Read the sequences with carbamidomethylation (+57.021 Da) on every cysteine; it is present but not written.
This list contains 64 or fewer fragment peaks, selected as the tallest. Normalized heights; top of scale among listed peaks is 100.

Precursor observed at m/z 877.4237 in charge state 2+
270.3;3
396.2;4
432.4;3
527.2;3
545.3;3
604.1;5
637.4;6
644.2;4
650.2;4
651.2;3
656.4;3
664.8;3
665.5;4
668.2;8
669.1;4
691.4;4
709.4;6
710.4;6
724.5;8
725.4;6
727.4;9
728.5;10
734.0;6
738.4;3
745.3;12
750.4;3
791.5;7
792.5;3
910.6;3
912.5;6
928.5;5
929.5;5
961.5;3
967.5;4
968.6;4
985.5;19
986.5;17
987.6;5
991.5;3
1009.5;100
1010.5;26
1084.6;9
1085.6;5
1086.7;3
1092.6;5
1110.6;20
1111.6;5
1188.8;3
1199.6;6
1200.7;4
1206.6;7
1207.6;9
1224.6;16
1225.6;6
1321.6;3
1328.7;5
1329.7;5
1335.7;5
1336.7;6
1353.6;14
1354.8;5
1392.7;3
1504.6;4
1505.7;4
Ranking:
1. SLSIENTPSTSSTSGTGK	near certain, 99%
Molecular formula: C70H120N20O32
Calculated monoisotopic mass: 1752.8378 Da
Precursor error: -2.8 ppm
Backbone bonds with an ion: 8 of 17
From protein: Flagellar hook-basal body complex protein FliE (fliE, Q6MHX9)
Protein positions: 23-40
Taxon: Bdellovibrio bacteriovorus
Measured neutral mass: 1752.833 Da
Stretches of unproven order: S1-S3, P8-T10, S12-S14, G15-K18
Labelled peaks:
270.3;3 [b3-H2O]
396.2;4 [?]
432.4;3 [?]
527.2;3 [?]
545.3;3 [?]
604.1;5 [?]
637.4;6 [y7]
644.2;4 [b6]
650.2;4 [?]
651.2;3 [?]
656.4;3 [?]
664.8;3 [?]
665.5;4 [?]
668.2;8 [?]
669.1;4 [?]
691.4;4 [?]
709.4;6 [?]
710.4;6 [?]
724.5;8 [y8]
725.4;6 [?]
727.4;9 [b7-H2O]
728.5;10 [b7-NH3]
734.0;6 [y15++]
738.4;3 [?]
745.3;12 [b7]
750.4;3 [?]
791.5;7 [?]
792.5;3 [?]
910.6;3 [?]
912.5;6 [?]
928.5;5 [?]
929.5;5 [?]
961.5;3 [?]
967.5;4 [?]
968.6;4 [?]
985.5;19 [?]
986.5;17 [?]
987.6;5 [?]
991.5;3 [y11-H2O]
1009.5;100 [y11]
1010.5;26 [y11 13C]
1084.6;9 [?]
1085.6;5 [?]
1086.7;3 [?]
1092.6;5 [y12-H2O]
1110.6;20 [y12]
1111.6;5 [y12 13C]
1188.8;3 [?]
1199.6;6 [?]
1200.7;4 [?]
1206.6;7 [y13-H2O]
1207.6;9 [y13-NH3]
1224.6;16 [y13]
1225.6;6 [y13 13C]
1321.6;3 [?]
1328.7;5 [?]
1329.7;5 [?]
1335.7;5 [y14-H2O]
1336.7;6 [y14-NH3]
1353.6;14 [y14]
1354.8;5 [y14 13C]
1392.7;3 [b14]
1504.6;4 [?]
1505.7;4 [?]

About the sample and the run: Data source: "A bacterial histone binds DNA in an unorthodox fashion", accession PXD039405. Sample conditions: organism: Bdellovibrio bacteriovorus; material: cells; extract: sucrose gradient top fraction (soluble cytosolic proteins); method: LTQ Orbitrap Velos, CID, 120 min stepped gradient. Digestion was done with trypsin. Fragmentation = CID. Low-resolution MS/MS; allow 0.5 m/z on fragment masses.